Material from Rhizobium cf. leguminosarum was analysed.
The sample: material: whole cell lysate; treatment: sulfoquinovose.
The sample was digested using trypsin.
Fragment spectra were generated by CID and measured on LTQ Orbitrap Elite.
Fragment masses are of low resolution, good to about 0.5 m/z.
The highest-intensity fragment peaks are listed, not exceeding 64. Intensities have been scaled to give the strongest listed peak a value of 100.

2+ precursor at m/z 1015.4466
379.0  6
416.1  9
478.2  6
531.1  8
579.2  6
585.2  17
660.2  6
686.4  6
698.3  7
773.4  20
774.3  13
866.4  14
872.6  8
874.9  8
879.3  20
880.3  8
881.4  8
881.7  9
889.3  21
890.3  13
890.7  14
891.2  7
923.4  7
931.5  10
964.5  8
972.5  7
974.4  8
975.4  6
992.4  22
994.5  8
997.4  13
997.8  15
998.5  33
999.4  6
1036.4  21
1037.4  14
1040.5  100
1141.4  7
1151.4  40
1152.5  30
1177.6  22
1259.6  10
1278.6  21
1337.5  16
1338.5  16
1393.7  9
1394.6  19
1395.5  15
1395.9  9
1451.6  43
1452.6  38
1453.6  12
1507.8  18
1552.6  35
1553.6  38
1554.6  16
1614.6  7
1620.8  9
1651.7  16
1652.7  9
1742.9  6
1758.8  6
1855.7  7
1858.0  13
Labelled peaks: b3 (379.0); y4 (416.1); b4 (478.2); y5 (531.1); b5 (579.2); y6 (660.2); y7 (774.3); b8 (879.3); b8 isotope (880.3); y8 (889.3); y8 isotope (890.3); b9 (994.5); y9 (1036.4); y9 isotope (1037.4); b10 (1141.4); y10 (1151.4); y10 isotope (1152.5); y11 (1337.5); y11 isotope (1338.5); y12 (1394.6); y12 isotope (1395.5); y13 (1451.6); y13 isotope (1452.6); y14 (1552.6); y14 isotope (1553.6); b14 (1614.6); y15 (1651.7); y15 isotope (1652.7); b17 (1855.7)
Ranked matches:
1) SYQVTGGWDFDNEDGAIR [99%]
PTMs: none
Formula: C88H124N24O32
Matched intensity: 50%
Cleavages seen: 13 of 17
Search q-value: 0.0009
Termini: one end was not made by the enzyme
Order taken from the database: S1-Q3, G15-I17